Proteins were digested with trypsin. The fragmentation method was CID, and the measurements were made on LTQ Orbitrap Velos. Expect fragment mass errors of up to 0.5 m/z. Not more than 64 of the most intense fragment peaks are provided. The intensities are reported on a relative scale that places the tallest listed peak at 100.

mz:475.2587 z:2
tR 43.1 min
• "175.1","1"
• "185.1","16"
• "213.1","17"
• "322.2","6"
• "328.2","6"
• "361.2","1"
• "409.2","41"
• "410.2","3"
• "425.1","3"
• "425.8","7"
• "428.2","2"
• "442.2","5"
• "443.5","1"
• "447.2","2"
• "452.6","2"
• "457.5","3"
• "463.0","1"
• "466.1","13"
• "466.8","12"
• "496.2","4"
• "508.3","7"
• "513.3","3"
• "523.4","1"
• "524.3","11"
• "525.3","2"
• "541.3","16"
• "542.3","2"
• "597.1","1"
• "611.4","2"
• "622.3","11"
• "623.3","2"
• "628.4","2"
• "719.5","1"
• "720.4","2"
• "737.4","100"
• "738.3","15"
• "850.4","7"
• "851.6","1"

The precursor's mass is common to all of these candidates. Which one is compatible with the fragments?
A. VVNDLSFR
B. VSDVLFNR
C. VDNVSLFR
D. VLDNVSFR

D, peptide VLDNVSFR. Matched b and y ions stand at 8 for A, 3 for B, 6 for C and 13 for D.

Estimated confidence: 0.99
Matched peaks:
m/z 175.1: y1
m/z 185.1: a2
m/z 213.1: b2
m/z 322.2: y2
m/z 328.2: b3
m/z 409.2: y3
m/z 410.2: y3 isotope
m/z 425.1: b4-NH3
m/z 425.8: y7 2+
m/z 442.2: b4
m/z 466.1: precursor-H2O 2+
m/z 508.3: y4
m/z 513.3: a5
m/z 524.3: b5-NH3
m/z 525.3: b5-NH3 isotope
m/z 541.3: b5
m/z 542.3: b5 isotope
m/z 622.3: y5
m/z 623.3: y5 isotope
m/z 628.4: b6
m/z 737.4: y6
m/z 738.3: y6 isotope
m/z 850.4: y7
m/z 851.6: y7 isotope